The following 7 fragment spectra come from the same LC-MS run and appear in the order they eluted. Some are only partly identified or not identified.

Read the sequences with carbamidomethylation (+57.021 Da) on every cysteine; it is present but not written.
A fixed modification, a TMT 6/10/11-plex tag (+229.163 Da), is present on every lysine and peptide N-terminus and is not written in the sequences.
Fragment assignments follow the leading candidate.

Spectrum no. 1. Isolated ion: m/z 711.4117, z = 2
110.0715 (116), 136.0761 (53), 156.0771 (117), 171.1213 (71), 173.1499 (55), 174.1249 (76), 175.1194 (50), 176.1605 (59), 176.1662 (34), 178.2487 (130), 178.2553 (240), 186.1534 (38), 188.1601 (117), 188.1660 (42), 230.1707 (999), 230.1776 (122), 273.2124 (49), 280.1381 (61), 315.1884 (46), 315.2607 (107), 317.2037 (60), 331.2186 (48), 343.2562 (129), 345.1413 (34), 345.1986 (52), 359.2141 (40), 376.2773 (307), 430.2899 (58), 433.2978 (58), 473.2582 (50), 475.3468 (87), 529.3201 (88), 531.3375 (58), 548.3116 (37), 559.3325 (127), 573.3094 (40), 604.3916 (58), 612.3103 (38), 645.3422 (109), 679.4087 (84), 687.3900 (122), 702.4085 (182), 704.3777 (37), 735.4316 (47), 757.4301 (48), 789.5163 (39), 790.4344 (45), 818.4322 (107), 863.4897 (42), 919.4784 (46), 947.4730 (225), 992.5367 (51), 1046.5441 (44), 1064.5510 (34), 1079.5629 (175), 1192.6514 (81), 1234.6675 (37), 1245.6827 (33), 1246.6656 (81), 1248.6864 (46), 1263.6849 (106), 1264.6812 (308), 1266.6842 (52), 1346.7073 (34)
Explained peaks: 230.1707 [intact tag], 376.2773 [y1], 947.4730 [b6], 702.4085 [precursor-H2O(2+)], 1079.5629 [y7], 343.2562 [b1], 559.3325 [b3], 687.3900 [b4], 315.2607 [a1], 818.4322 [b5], 475.3468 [y2], 604.3916 [y3], 531.3375 [a3], 430.2899 [b2], 992.5367 [y6], 735.4316 [y4], 919.4784 [a6], 790.4344 [a5], 1046.5441 [b7], 863.4897 [y5], 359.2141 [y4-H2O(2+)], 345.1413 [int SEQ]
Call: ISEQMEVK
ID confidence: very high
Other contenders: none found
Matched intensity: 50%
Observed mass: 1420.809 Da

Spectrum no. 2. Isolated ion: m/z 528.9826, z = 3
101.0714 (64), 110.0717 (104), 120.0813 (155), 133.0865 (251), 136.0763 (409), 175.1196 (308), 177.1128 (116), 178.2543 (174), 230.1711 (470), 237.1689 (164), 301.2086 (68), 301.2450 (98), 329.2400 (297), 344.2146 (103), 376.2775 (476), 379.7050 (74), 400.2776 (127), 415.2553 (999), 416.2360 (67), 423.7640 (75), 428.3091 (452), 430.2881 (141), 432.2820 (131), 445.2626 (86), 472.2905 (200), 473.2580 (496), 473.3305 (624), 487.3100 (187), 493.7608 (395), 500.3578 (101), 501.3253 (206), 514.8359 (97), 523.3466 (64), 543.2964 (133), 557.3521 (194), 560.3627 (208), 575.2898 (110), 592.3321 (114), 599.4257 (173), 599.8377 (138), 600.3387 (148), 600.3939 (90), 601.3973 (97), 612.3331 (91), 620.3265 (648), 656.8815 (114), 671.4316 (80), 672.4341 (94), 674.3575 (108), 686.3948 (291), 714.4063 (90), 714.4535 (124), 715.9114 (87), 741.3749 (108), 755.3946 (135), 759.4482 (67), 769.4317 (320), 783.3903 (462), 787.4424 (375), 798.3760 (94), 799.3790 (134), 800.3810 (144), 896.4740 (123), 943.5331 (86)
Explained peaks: 230.1711 [intact tag], 493.7608 [b6(2+)], 175.1196 [y1], 599.4257 [y5], 600.3387 [b8(2+) isotope], 599.8377 [b8(2+)], 543.2964 [b7(2+)], 714.4535 [y6], 741.3749 [b4-NH3], 344.2146 [b1], 500.3578 [y4], 612.3331 [b3-NH3], 379.7050 [b4(2+)]
Call: NREEIDVLLVR
ID confidence: moderate
Other contenders: NEREIDVLLVR (very low)
These differ by one swap of neighbours.
Observed mass: 1583.926 Da

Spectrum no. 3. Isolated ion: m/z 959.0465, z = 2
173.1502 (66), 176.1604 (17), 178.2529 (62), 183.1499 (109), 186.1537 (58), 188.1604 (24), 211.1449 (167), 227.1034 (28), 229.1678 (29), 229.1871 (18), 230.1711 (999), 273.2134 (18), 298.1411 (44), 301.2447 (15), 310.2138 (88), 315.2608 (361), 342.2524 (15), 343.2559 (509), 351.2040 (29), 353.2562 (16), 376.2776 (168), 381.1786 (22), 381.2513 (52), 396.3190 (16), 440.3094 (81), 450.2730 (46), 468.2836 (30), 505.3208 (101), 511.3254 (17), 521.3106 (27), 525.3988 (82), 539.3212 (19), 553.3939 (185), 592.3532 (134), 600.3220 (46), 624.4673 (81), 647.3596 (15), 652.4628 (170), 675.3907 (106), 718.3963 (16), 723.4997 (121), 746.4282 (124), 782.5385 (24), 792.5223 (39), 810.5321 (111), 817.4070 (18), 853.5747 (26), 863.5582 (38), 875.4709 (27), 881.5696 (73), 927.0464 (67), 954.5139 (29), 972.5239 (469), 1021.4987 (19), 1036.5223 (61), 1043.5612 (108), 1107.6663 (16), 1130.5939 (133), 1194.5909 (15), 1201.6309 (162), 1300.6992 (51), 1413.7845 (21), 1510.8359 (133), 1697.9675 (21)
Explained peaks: 230.1711 [intact tag], 343.2559 [b1], 972.5239 [y7-CH4SO], 315.2608 [a1], 553.3939 [b3], 652.4628 [b4], 376.2776 [y1], 1201.6309 [y10-CH4SO], 592.3532 [y3], 1510.8359 [y13-CH4SO], 1130.5939 [y9-CH4SO], 746.4282 [y5-CH4SO], 723.4997 [b5], 810.5321 [b6], 1043.5612 [y8-CH4SO], 675.3907 [y4-CH4SO], 505.3208 [y2], 310.2138 [int PLV], 525.3988 [a3], 440.3094 [b2], 624.4673 [a4], 881.5696 [b7], 927.0464 [precursor-CH4SO(2+)], 1036.5223 [y7], 381.2513 [int PLVA], 1300.6992 [y11-CH4SO], 298.1411 [int APE], 792.5223 [b6-H2O], 863.5582 [b7-H2O], 468.2836 [int PLVAS], 875.4709 [y6-CH4SO], 853.5747 [a7], 782.5385 [a6], 1413.7845 [y12-CH4SO], 539.3212 [int PLVASA], 1107.6663 [b9], 1194.5909 [y9]
Call: LPLVASAPEAM[Oxidation]SEK
ID confidence: very high
Other contenders: none found
Matched intensity: 84%
Observed mass: 1916.078 Da

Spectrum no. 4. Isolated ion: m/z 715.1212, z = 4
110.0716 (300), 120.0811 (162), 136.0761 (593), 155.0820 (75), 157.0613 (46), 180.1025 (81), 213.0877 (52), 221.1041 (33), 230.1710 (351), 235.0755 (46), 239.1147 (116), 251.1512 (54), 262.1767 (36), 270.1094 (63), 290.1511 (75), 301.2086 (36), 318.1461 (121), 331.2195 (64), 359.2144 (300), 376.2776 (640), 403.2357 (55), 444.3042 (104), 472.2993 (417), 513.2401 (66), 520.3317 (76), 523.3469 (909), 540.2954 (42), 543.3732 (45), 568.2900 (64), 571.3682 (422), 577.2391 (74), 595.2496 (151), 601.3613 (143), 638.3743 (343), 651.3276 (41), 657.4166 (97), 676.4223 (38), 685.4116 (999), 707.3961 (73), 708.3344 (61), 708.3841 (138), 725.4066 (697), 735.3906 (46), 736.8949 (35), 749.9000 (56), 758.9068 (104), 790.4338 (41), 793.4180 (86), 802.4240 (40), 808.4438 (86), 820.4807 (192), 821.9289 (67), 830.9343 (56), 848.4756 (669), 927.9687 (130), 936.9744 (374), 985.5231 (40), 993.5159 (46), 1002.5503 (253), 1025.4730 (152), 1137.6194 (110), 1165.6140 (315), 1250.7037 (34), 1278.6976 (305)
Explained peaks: 685.4116 [b4], 523.3469 [y2], 725.4066 [y4], 848.4756 [b5], 376.2776 [y1], 136.0761 [imm(Y)], 571.3682 [b3], 472.2993 [b2], 936.9744 [b15(2+)], 230.1710 [intact tag], 638.3743 [y3], 1165.6140 [b8], 1278.6976 [b9], 110.0716 [imm(H)], 359.2144 [b1], 1002.5503 [b7], 820.4807 [a5], 120.0811 [imm(F)], 708.3841 [b10(2+)], 927.9687 [b15-H2O(2+)], 318.1461 [int YPG], 239.1147 [int HT], 1137.6194 [a8], 444.3042 [a2], 758.9068 [b11(2+)], 657.4166 [a4], 793.4180 [b12-H2O(2+)], 808.4438 [y5-CH4SO], 155.0820 [int PG], 707.3961 [y4-H2O], 821.9289 [b13-H2O(2+)], 568.2900 [int PGYIH], 331.2195 [a1], 270.1094 [int GPD], 830.9343 [b13(2+)], 749.9000 [b11-H2O(2+)], 251.1512 [int IH], 213.0877 [int PD], 993.5159 [b16(2+)], 235.0755 [int M[Oxidation]S], 543.3732 [a3], 802.4240 [b12(2+)], 985.5231 [y6], 262.1767 [y2(2+)], 1250.7037 [a9], 221.1041 [int HT-H2O]
Call: EIVNYPGYIHTSGPDLM[Oxidation]SDFK
ID confidence: very high
Other contenders: none found
Matched intensity: 89%
Observed mass: 2856.456 Da

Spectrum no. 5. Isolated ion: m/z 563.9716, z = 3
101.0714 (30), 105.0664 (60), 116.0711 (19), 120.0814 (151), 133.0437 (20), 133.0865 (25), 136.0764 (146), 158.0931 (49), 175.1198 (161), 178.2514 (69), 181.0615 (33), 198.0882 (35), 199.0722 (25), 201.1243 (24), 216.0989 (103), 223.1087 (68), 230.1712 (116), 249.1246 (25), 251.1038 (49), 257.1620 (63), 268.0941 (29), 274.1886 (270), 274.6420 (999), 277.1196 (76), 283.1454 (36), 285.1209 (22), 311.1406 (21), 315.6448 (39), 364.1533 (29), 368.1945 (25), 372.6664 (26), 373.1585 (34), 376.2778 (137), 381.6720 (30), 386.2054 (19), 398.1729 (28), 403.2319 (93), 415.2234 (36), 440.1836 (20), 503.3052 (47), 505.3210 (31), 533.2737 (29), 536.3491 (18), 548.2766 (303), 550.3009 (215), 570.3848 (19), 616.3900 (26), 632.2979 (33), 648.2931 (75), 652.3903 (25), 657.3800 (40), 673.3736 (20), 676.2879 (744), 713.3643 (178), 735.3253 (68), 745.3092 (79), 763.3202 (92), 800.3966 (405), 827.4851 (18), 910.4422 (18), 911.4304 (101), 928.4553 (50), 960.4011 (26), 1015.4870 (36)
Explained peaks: 120.0814 [imm(F)], 376.2778 [y1], 230.1712 [intact tag], 503.3052 [b3], 505.3210 [y2], 616.3900 [b4], 652.3903 [y3], 133.0437 [imm(C(cam))]
Call: ATTLCFDFEK
ID confidence: high
Other contenders: none found
Matched intensity: 9%
Observed mass: 1688.893 Da

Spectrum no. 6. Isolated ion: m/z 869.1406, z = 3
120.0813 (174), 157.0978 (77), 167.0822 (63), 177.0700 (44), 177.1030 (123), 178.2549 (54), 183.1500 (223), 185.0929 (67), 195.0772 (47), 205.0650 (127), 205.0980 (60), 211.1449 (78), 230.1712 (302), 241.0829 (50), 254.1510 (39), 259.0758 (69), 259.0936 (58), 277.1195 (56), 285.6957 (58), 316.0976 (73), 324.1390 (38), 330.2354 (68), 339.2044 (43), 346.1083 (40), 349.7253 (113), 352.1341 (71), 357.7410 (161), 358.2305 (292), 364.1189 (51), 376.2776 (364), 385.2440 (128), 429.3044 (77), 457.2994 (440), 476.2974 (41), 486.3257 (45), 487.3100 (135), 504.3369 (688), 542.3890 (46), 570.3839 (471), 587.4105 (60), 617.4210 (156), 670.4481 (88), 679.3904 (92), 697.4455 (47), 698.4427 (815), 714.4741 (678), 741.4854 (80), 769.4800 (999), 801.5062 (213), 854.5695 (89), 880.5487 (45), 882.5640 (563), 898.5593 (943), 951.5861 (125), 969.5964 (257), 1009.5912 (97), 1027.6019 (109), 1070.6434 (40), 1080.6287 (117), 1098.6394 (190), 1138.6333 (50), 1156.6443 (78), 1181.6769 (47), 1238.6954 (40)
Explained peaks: 769.4800 [b5], 898.5593 [y6], 698.4427 [b4], 504.3369 [y2], 714.4741 [y4], 882.5640 [b6], 570.3839 [b3], 457.2994 [b2], 376.2776 [y1], 230.1712 [intact tag], 358.2305 [b1], 969.5964 [b7], 183.1500 [int PI-CO], 801.5062 [y5], 1098.6394 [b8], 120.0813 [imm(F)], 357.7410 [y4(2+)], 617.4210 [y3], 487.3100 [y2-NH3], 205.0650 [int M[Oxidation]G], 951.5861 [b7-H2O], 177.1030 [int GF-CO], 1080.6287 [b8-H2O], 1027.6019 [y7], 1009.5912 [y7-H2O], 854.5695 [a6], 670.4481 [a4], 741.4854 [a5], 1156.6443 [y8], 211.1449 [int PI], 429.3044 [a2], 157.0978 [int PS-CO], 352.1341 [int M[Oxidation]GF], 330.2354 [a1], 185.0929 [int PS], 167.0822 [int PS-H2O], 205.0980 [int GF], 259.0936 [int EE], 277.1195 [int FE], 364.1189 [int SEM[Oxidation]], 1138.6333 [y8-H2O], 241.0829 [int EE-H2O], 697.4455 [y4-NH3], 1181.6769 [b9-CH4SO], 542.3890 [a3], 486.3257 [y2-H2O], 880.5487 [y6-H2O], 177.0700 [int M[Oxidation]G-CO], 339.2044 [int PIQ], 1070.6434 [a8], 1238.6954 [b10-CH4SO], 346.1083 [int SEM[Oxidation]-H2O]
Call: QVLQALSEM[Oxidation]GFEEPSPIQK
ID confidence: very high
Other contenders: none found
Matched intensity: 93%
Observed mass: 2604.400 Da

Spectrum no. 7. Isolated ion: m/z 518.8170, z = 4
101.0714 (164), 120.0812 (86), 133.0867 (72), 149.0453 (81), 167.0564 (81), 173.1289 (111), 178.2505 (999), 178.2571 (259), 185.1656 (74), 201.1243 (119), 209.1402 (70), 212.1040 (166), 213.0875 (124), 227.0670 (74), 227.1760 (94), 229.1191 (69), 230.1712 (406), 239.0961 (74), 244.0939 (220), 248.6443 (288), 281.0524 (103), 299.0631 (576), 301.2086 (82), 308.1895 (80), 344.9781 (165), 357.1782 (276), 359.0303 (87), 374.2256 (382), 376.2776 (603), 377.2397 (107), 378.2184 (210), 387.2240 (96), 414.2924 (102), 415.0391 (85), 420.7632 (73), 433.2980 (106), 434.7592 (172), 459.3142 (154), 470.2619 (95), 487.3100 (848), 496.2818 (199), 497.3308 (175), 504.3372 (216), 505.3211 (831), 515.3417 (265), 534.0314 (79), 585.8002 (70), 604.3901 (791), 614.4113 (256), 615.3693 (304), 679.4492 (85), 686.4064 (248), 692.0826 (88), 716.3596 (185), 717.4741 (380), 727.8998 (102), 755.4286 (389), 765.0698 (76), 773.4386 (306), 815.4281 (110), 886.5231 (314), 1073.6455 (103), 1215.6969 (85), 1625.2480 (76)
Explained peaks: 487.3100 [b3], 505.3211 [y2], 604.3901 [y3], 376.2776 [y1], 230.1712 [intact tag], 755.4286 [b6-H2O], 374.2256 [b2], 717.4741 [y4], 886.5231 [b7], 773.4386 [b6], 615.3693 [b4], 357.1782 [int IDQ], 686.4064 [b5], 244.0939 [int DQ], 101.0714 [imm(Q)], 459.3142 [a3], 201.1243 [int SL], 173.1289 [int SL-CO], 1073.6455 [y7], 470.2619 [int LIDQ], 227.1760 [int LI], 229.1191 [int ID]
Call: SGLQASLIDQILVEK
ID confidence: very high
Other contenders: none found
Matched intensity: 52%
Observed mass: 2071.239 Da

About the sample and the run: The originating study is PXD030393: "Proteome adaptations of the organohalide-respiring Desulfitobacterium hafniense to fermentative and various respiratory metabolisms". Organism of origin: Desulfitobacterium hafniense DCB-2. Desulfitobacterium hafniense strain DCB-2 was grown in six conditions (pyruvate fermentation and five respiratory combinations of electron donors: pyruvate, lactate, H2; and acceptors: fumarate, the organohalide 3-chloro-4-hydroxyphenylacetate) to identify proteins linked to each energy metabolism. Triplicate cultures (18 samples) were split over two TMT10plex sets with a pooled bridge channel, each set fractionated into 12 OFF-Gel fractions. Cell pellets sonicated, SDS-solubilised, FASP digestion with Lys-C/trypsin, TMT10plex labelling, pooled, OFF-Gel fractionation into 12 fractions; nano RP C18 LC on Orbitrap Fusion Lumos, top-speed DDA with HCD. Sample conditions: strain: DCB-2; material: cells; extract: OFF-Gel peptide fraction; fraction: 02. Enzymatic digestion was performed using trypsin. Instrument: Orbitrap Fusion Lumos; fragmentation: HCD.